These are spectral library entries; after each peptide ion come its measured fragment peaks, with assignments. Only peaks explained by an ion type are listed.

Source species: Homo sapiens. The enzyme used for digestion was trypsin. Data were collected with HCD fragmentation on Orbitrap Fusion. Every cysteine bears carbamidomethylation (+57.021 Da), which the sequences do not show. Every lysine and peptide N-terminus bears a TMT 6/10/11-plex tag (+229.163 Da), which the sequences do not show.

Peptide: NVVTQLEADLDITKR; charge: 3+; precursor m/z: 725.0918
101.070 6 = imm. Q;
175.119 27 = y(1);
230.170 44 = intact tag;
344.213 24 = b(1);
373.758 93 = y(4)++;
415.287 15 = a(2);
431.270 10 = y(5)++;
443.281 41 = b(2);
487.813 100 = y(6)++;
542.350 47 = b(3);
545.326 6 = y(7)++;
580.846 29 = y(8)++;
616.399 13 = y(3)-NH3;
633.427 7 = y(3);
643.398 20 = b(4);
645.367 6 = y(9)++;
701.908 9 = y(10)++;
719.090 18 = prec-H2O+++;
719.420 45 = prec-NH3+++;
729.482 6 = y(4)-NH3;
746.513 11 = y(4);
753.445 6 = b(5)-H2O;
765.940 6 = y(11)++;
771.457 43 = b(5);
816.463 29 = y(12)++;
844.505 11 = y(5)-NH3;
861.543 12 = y(5);
865.998 27 = y(13)++;
884.540 21 = b(6);
915.528 17 = y(14)++;
974.622 15 = y(6);
1013.584 25 = b(7);
1072.622 6 = y(7)-NH3;
1084.620 7 = b(8);
1089.657 11 = y(7);
1160.683 16 = y(8);
1199.647 47 = b(9);
1289.728 16 = y(9);
1402.812 8 = y(10);
1427.759 21 = b(11);
1631.920 8 = y(12)
Certainty: confident

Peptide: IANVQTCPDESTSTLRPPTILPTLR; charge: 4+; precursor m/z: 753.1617
101.071 4 = imm. Q;
133.043 12 = imm. C(cam);
175.119 8 = y(1);
185.092 3 = internal PD-CO;
213.087 9 = internal PD;
230.170 6 = intact tag;
342.129 6 = internal PDE;
343.254 7 = b(1);
414.291 6 = b(2);
486.308 4 = y(4);
528.334 57 = b(3);
599.410 7 = a(4);
627.403 38 = b(4);
665.368 5 = y(18)+++;
689.431 3 = y(12)++;
689.936 4 = y(12)++ M+1;
732.950 11 = y(13)++;
755.462 28 = b(5);
783.474 11 = y(14)++;
826.990 25 = y(15)++;
838.499 11 = b(6)-H2O;
856.511 15 = b(6);
882.506 6 = y(16)-H2O++;
891.510 30 = y(16)++;
949.024 15 = y(17)++;
949.526 21 = y(17)++ M+1;
988.549 12 = y(18)-H2O++;
997.550 100 = y(18)++;
1007.626 17 = y(9);
1016.539 9 = b(7);
1077.565 14 = y(19)++;
1128.090 18 = y(20)++
Certainty: confident

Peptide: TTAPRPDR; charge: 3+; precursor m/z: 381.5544
112.087 14 = imm. R-NH3;
158.092 8 = y(1)-NH3;
175.119 100 = y(1);
185.092 6 = internal PD-CO;
194.103 6 = y(3)++;
213.087 6 = internal PD;
230.170 18 = intact tag;
254.161 6 = internal PR;
273.119 6 = y(2)-NH3;
312.164 21 = y(5)-NH3++;
320.678 9 = y(5)++;
331.217 23 = b(1);
356.198 5 = y(6)++;
369.187 9 = y(3)-H2O;
370.171 15 = y(3)-NH3;
378.732 9 = b(5)++;
387.198 71 = y(3);
404.270 9 = a(2);
406.722 9 = y(7)++;
414.255 21 = b(2)-H2O;
432.265 68 = b(2);
466.241 10 = internal PRPD;
475.308 21 = a(3);
484.773 17 = b(7)++;
503.302 52 = b(3);
526.272 9 = y(4)-NH3;
623.326 60 = y(5)-NH3;
694.362 10 = y(6)-NH3;
739.433 5 = b(5)-NH3;
795.409 12 = y(7)-NH3
Certainty: confident

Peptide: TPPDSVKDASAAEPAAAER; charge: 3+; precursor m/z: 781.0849
175.119 23 = y(1);
230.170 28 = intact tag;
303.222 17 = a(1);
331.218 49 = b(1);
592.359 5 = b(7)++;
614.325 29 = y(6);
640.350 16 = b(4);
649.872 26 = b(8)++;
671.015 20 = y(18)+++;
728.908 3 = b(10)++;
729.407 4 = b(10)++ M+1;
743.366 3 = y(7);
758.404 8 = y(13)++;
764.422 8 = b(11)++;
775.082 19 = prec-H2O+++;
799.941 8 = b(12)++;
814.406 6 = y(8);
851.452 38 = y(15)++;
864.466 20 = b(13)++;
885.440 5 = y(9);
908.964 6 = y(16)++;
948.511 6 = b(15)++;
957.491 13 = y(17)++;
972.473 10 = y(10);
984.024 4 = b(16)++;
997.021 3 = y(18)-H2O++;
997.512 6 = y(18)-NH3++;
1006.019 100 = y(18)++;
1043.513 26 = y(11);
1158.534 9 = y(12)
Certainty: confident

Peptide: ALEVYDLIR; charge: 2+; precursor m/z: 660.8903
102.055 3 = imm. E;
136.076 17 = imm. Y;
158.092 4 = y(1)-NH3;
175.119 40 = y(1);
230.170 35 = intact tag;
271.176 7 = y(2)-NH3;
273.212 8 = a(1);
279.097 7 = internal YD;
288.203 5 = y(2);
301.207 17 = b(1);
384.261 3 = y(3)-NH3;
386.297 3 = a(2);
401.287 60 = y(3);
414.291 11 = b(2);
515.339 4 = a(3);
543.334 26 = b(3);
642.403 26 = b(4);
651.887 5 = prec-H2O++;
679.377 4 = y(5);
778.446 13 = y(6);
805.469 9 = b(5);
907.490 11 = y(7);
920.494 100 = b(6);
1020.574 19 = y(8);
1033.579 26 = b(7);
1146.653 9 = b(8)
Certainty: confident

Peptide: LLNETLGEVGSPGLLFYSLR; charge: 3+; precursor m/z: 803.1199
102.055 12 = imm. E;
136.075 3 = imm. Y;
155.081 9 = internal PG;
157.097 4 = internal VG;
171.113 4 = internal LG;
175.119 10 = y(1);
187.071 16 = internal GE;
230.170 9 = intact tag;
268.165 13 = internal PGL;
272.161 3 = internal TLG;
286.139 4 = internal GEV;
300.156 6 = internal LGE;
315.259 3 = a(1);
343.252 5 = b(1);
375.234 7 = y(3);
381.250 4 = internal PGLL;
456.338 10 = b(2);
533.308 14 = y(9)++;
538.297 12 = y(4);
570.381 14 = b(3);
671.429 5 = a(4);
685.367 22 = y(5);
699.424 35 = b(4);
772.478 4 = a(5);
782.462 28 = b(5)-H2O;
798.451 29 = y(6);
800.472 65 = b(5);
885.565 5 = a(6);
895.546 7 = b(6)-H2O;
911.535 8 = y(7);
913.556 37 = b(6);
968.557 21 = y(8);
970.577 36 = b(7);
1048.586 4 = y(9)-NH3;
1065.609 100 = y(9);
1071.627 11 = a(8);
1099.619 72 = b(8);
1152.640 20 = y(10);
1191.650 9 = y(11)-H2O;
1192.652 10 = y(11)-H2O M+1;
1198.689 7 = b(9);
1199.688 8 = b(9) M+1;
1209.662 83 = y(11);
1255.707 8 = b(10);
1290.717 4 = y(12)-H2O;
1308.730 14 = y(12);
1314.753 3 = a(11);
1324.724 6 = b(11)-H2O;
1342.746 9 = b(11);
1494.799 9 = y(14)
Certainty: confident